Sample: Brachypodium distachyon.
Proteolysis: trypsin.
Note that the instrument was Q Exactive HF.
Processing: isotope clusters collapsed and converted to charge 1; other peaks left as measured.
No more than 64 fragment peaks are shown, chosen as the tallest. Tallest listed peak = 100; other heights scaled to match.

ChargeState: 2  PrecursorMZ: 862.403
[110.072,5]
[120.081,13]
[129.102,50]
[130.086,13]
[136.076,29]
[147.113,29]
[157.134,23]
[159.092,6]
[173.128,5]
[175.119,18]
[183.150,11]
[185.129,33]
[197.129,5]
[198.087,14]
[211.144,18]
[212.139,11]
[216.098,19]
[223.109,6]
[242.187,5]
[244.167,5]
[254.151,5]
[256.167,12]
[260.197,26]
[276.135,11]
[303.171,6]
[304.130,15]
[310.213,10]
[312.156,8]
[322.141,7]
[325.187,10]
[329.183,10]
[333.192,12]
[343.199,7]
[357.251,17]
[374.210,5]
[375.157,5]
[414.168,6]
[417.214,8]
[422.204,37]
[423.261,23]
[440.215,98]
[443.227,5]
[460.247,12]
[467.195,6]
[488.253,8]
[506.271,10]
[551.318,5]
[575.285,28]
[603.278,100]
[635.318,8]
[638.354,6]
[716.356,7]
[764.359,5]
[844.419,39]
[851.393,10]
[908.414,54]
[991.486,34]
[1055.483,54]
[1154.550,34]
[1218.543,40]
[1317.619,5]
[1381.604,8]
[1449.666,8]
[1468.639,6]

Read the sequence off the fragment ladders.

Converting the precursor at m/z 862.403 (2+) to neutral mass gives 1722.791 Da.

We read the y series from the C-terminus, starting from water plus a proton (19.018):
y1 175.119: +156.101 = R
y(n) 635.318: +460.199 = an unresolved gap
y(n) 764.359: +129.041 = E
y(n) 851.393: +87.034 = S
y(n) 908.414: +57.021 = G
y(n) 1055.483: +147.069 = F
y(n) 1381.604: +326.121 = tentatively Y + Y
y(n) 1468.639: +87.035 = S
Remaining mass between the last y ion and MH+: 255.16 = a gap consistent with R + V

Starting from a proton (1.007), the b series reads from the N-terminus:
b2 185.129: +184.122 = a gap consistent with A + L/I
b3 256.167: +71.038 = A
b4 343.199: +87.032 = S
b(n) 1218.543: +875.344 = an unresolved gap

Across the two ladders, b 1218.543 to the complement of y 635.318: 129.05 = E
Across the two ladders, b 1218.543 to the complement of y 175.119: 331.14 = an unresolved gap

That gives {184.122}AS{326.121}FGSEE{331.14}R; these steps do not settle the rest.

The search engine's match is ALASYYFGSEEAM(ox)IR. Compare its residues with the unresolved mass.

184.122: AL, 184.121 by calculation
326.121: YY, 326.127 by calculation
331.14: AM(ox)I, 331.157 by calculation
Total: 1722.792 Da calculated, 1722.791 Da from the precursor.

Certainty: 0.99
Peak assignments: 120.081 -> immonium F, 136.076 -> immonium Y, 157.134 -> a2, 175.119 -> y1, 185.129 -> b2, 256.167 -> b3, 304.130 -> internal-ASY-H2O, 322.141 -> internal-ASY, 325.187 -> b4-H2O, 343.199 -> b4, 414.168 -> internal-SYY, 488.253 -> b5-H2O, 635.318 -> y5, 764.359 -> y6, 844.419 -> y8-CH4SO, 851.393 -> y7, 908.414 -> y8, 991.486 -> y9-CH4SO, 1055.483 -> y9, 1154.550 -> y10-CH4SO, 1218.543 -> b11, 1317.619 -> y11-CH4SO, 1381.604 -> y11, 1468.639 -> y12